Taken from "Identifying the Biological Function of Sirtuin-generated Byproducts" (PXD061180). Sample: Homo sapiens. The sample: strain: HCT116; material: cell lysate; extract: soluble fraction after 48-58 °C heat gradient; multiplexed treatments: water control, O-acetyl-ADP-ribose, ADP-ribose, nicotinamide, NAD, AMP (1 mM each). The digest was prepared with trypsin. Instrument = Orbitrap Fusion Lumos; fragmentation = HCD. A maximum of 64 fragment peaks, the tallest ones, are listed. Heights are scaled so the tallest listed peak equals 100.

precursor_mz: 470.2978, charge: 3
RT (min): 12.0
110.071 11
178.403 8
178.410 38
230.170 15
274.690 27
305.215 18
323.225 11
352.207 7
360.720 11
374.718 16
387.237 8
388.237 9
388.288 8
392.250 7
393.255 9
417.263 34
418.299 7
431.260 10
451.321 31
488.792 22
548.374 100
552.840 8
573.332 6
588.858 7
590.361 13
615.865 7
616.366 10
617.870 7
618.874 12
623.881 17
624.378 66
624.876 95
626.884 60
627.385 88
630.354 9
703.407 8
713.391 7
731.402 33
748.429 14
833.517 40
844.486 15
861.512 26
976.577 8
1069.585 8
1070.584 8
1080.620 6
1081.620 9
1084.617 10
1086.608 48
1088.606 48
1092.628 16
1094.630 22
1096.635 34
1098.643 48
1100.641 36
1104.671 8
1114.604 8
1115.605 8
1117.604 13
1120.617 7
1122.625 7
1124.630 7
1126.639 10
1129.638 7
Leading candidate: [TMTpro]-REGTIPK[TMTpro] (95%)
Mods: a TMTpro tag on the N-terminus and a TMTpro tag on K7
Molecular formula: C50[13C]14H111N13[15N]4O17
From protein: Cation-independent mannose-6-phosphate receptor (IGF2R, P11717)
Position in protein: 293-299
Species: Homo sapiens
Residues whose order the peaks leave open: R1-E2, G3-T4
Fragment matches: {"451.321": "y1", "548.374": "y2", "274.690": "y2²⁺", "590.361": "b2", "748.429": "b4", "374.718": "b4²⁺", "861.512": "b5", "431.260": "b5²⁺", "573.332": "b2-NH3", "630.354": "b3-NH3", "731.402": "b4-NH3", "844.486": "b5-NH3", "833.517": "a5", "305.215": "tag ion"}